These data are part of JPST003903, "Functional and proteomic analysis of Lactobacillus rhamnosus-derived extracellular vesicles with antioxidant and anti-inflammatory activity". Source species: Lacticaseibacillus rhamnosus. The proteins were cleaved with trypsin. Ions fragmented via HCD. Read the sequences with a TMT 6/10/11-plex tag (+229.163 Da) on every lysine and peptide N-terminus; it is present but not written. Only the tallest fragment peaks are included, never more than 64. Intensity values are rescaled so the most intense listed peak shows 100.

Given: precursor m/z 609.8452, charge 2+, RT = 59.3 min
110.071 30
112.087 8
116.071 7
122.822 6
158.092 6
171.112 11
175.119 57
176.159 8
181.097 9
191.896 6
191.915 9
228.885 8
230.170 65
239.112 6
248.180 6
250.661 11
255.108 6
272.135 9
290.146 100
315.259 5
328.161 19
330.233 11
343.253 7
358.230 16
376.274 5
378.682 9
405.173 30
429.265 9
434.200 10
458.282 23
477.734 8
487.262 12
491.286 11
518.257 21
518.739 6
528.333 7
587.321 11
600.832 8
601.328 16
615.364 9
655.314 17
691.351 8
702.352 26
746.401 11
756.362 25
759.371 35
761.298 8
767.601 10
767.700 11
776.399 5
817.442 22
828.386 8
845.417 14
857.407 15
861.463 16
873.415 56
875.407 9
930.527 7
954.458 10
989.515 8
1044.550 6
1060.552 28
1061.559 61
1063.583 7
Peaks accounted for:
- 175.12: y1
- 691.35: y6
- 861.46: y8
- 358.23: b1
- 429.27: b2
- 528.33: b3
- 615.36: b4
- 746.40: b5
- 817.44: b6
- 930.53: b7
- 158.09: y1-NH3
- 272.14: y2-NH3
- 330.23: a1
- 600.83: precursor-H2O^2+
- 601.33: precursor-NH3^2+
- 112.09: imm(R-NH3)
- 230.17: whole tag
Top hit: QAVSMAINR
Estimated confidence: 0.95
Precursor mass error: +0.4 ppm
Order not shown by the fragments: none